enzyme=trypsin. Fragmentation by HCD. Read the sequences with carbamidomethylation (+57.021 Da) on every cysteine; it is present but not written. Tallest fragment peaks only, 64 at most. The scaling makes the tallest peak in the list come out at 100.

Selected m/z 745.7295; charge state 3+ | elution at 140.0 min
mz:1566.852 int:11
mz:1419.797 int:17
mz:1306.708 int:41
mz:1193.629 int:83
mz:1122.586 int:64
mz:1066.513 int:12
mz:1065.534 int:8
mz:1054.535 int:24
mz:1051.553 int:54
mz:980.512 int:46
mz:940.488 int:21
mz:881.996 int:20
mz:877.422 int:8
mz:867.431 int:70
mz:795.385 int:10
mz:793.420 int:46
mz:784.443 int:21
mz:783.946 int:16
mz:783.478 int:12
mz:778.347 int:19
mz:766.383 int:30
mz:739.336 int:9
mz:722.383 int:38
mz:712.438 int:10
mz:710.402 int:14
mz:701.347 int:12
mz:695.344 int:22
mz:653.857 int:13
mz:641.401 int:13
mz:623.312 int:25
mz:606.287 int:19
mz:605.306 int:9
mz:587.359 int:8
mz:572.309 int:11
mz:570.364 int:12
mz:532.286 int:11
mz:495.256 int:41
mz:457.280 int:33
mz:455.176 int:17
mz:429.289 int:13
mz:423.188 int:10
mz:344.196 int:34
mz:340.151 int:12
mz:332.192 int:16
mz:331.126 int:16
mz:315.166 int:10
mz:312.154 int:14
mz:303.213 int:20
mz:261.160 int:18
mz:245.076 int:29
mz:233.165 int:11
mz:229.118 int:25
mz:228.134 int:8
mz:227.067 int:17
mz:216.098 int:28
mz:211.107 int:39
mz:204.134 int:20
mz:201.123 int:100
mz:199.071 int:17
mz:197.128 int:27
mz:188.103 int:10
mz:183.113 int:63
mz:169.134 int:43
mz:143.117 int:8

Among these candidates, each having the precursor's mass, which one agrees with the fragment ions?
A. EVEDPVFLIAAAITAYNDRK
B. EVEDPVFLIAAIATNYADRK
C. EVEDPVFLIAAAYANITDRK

Answer: A

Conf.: very high, 99%
Annotated peaks: 169.134 is PV-CO internal; 197.128 is PV internal; 201.123 is a2; 211.107 is b2-H2O; 227.067 is ED-H2O internal; 229.118 is b2; 233.165 is FL-CO internal; 245.076 is ED internal; 261.160 is FL internal; 303.213 is y2; 312.154 is DPV internal; 340.151 is b3-H2O; 344.196 is PVF internal; 455.176 is b4-H2O; 457.280 is PVFL internal; 532.286 is y4; 570.364 is PVFLI internal; 641.401 is PVFLIA internal; 653.857 is y12(2+); 695.344 is y5; 710.402 is y13(2+); 766.383 is y6; 783.946 is y14(2+); 784.443 is y14(2+) isotope; 867.431 is y7; 881.996 is y16(2+); 980.512 is y8; 1051.553 is y9; 1122.586 is y10; 1193.629 is y11; 1306.708 is y12; 1419.797 is y13; 1566.852 is y14
Another precursor seems to contribute: NTDFFGLVDGLNFAVQYQGK, 3+, precursor 745.04. Ions: 204.134 is y2; 216.098 is b2; 331.126 is b3; 332.192 is y3; 495.256 is y4; 623.312 is y5; 722.383 is y6; 793.420 is y7; 940.488 is y8; 1054.535 is y9